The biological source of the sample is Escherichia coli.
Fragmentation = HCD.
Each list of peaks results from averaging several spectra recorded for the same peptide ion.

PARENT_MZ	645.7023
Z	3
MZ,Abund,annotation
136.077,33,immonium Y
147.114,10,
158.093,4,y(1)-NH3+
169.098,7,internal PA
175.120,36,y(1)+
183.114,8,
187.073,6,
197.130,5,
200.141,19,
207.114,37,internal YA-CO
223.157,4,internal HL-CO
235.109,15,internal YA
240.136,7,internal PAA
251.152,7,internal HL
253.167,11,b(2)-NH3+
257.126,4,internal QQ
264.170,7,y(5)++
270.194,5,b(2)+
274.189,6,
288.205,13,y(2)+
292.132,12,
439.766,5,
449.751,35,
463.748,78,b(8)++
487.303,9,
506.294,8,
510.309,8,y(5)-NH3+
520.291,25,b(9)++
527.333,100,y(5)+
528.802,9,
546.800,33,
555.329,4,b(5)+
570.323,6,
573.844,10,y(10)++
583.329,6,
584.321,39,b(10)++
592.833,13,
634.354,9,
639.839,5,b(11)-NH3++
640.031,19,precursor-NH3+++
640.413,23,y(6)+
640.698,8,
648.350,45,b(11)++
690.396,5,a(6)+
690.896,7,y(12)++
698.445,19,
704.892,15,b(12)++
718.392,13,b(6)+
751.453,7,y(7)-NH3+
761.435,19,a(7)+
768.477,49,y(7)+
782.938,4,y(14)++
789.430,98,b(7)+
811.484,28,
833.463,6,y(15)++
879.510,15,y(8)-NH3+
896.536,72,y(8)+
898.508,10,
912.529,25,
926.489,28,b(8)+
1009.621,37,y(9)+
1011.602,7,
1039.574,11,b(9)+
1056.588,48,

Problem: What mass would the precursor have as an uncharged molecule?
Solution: Taking the proton mass 1.00728 off the m/z and then multiplying by 3 gives 1934.085 Da.

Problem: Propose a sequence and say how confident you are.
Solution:
  IRTPSYAHLQQIPAAIR | 99%